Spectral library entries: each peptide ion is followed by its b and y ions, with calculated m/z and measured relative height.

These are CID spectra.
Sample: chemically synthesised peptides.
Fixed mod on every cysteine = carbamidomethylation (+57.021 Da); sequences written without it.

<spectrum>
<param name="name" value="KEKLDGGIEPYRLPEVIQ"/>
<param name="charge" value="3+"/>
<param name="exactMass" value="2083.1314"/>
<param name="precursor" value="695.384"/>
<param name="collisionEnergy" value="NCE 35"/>
<m_z>969.538 912.996 970.520 914.004 750.414 557.816 863.462 260.160 485.764 585.324 1114.625 622.338 978.525</m_z>
<abundance>100 48 22 9 6 5 5 4 3 3 3 2 1</abundance>
<annotation>"b17++" "b16++" "b9+" "y16++" "b13++" "y9++" "b15++" "y2+" "b9++" "y5+" "y9+" "y10++" "y17++"</annotation>
</spectrum>

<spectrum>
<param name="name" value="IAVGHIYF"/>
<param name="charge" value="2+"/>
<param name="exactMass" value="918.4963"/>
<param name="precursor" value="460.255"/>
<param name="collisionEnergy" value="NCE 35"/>
<m_z>735.382 754.425 166.086 185.128 442.234 636.314 377.716 368.195 329.150 591.361 806.420 478.277 284.197 296.184 403.713</m_z>
<abundance>100 70 41 38 25 23 22 17 15 14 14 11 6 4 3</abundance>
<annotation>"y6+" "b7+" "y1+" "b2+" "y3+" "y5+" "b7++" "y6++" "y2+" "b6+" "y7+" "b5+" "b3+" "b6++" "y7++"</annotation>
</spectrum>

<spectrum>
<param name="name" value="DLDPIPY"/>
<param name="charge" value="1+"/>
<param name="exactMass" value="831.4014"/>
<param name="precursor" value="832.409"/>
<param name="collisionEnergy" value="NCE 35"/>
<m_z>554.282 489.271 279.134 441.198 717.382 651.335 604.298 344.145 392.218</m_z>
<abundance>100 39 28 18 16 14 10 4 4</abundance>
<annotation>"b5+" "y4+" "y2+" "b4+" "y6+" "b6+" "y5+" "b3+" "y3+"</annotation>
</spectrum>

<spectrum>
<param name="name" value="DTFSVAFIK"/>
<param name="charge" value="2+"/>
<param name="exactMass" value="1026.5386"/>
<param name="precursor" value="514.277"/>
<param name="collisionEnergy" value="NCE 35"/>
<m_z>811.471 664.403 478.302 406.239 217.082 577.371 407.265 451.182 881.440 621.288 260.197 364.150 550.251 768.356 456.763 147.113 239.655</m_z>
<abundance>100 80 48 35 33 27 24 14 14 12 10 7 7 6 4 2 2</abundance>
<annotation>"y7+" "y6+" "y4+" "y7++" "b2+" "y5+" "y3+" "b4+" "b8+" "b6+" "y2+" "b3+" "b5+" "b7+" "y8++" "y1+" "y4++"</annotation>
</spectrum>

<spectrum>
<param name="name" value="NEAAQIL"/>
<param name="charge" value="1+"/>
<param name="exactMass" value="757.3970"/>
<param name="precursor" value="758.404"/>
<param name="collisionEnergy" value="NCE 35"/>
<m_z>627.310 514.226 315.130 386.167 373.245 515.319 244.093 444.282 644.361</m_z>
<abundance>100 20 7 7 4 3 2 2 1</abundance>
<annotation>"b6+" "b5+" "b3+" "b4+" "y3+" "y5+" "b2+" "y4+" "y6+"</annotation>
</spectrum>

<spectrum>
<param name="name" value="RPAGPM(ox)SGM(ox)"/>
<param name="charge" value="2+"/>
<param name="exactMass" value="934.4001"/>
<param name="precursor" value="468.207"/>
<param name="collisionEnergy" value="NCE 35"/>
<m_z>682.253 254.161 166.053 385.684 457.142 626.308 611.216 770.361 310.107 325.198 713.340 313.658 382.220 554.195 223.075 357.174 240.140 479.272</m_z>
<abundance>100 90 30 28 25 25 22 20 16 11 10 8 7 7 6 3 1 1</abundance>
<annotation>"y7+" "b2+" "y1+" "b8++" "y4+" "b6+" "y6+" "b8+" "y3+" "b3+" "b7+" "b6++" "b4+" "y5+" "y2+" "b7++" "b5++" "b5+"</annotation>
</spectrum>